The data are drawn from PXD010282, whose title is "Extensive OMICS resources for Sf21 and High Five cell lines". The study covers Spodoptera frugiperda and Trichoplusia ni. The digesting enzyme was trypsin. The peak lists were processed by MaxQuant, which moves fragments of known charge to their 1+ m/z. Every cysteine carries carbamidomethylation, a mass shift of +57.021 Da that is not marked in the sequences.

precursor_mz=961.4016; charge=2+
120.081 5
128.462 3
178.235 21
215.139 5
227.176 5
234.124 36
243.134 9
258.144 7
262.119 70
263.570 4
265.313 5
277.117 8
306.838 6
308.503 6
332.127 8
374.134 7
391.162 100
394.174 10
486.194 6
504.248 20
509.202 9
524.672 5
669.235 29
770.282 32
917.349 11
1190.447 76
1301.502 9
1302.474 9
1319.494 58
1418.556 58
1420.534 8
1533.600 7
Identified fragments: y3 +SCK at 394.174, y4 +D at 509.202, y5 +C at 669.235, y6 +T at 770.282, y7 +F at 917.349, y10 +GSE at 1190.447, y11 +E at 1319.494, y12 +V at 1418.556, b2 +NF at 262.119, b3 +E at 391.162, b4 +I at 504.248, y11-NH3 at 1302.474, b3-NH3 at 374.134, a2 at 234.124, int. EI-CO at 215.139, int. EI at 243.134, int. FE at 277.117, imm. F at 120.081
Sequence: NFEIVEGSEFTCDSCK
Confidence: 0.99
Next best: none close
Modified residues: only the fixed ones | Elemental formula: C80H120N20O31S2 | Calculated mass: 1920.7870 Da | Explained intensity: 85% | Observed mass: 1920.789 Da | Residues whose order the peaks leave open: N1-F2, G7-E9, S14-K16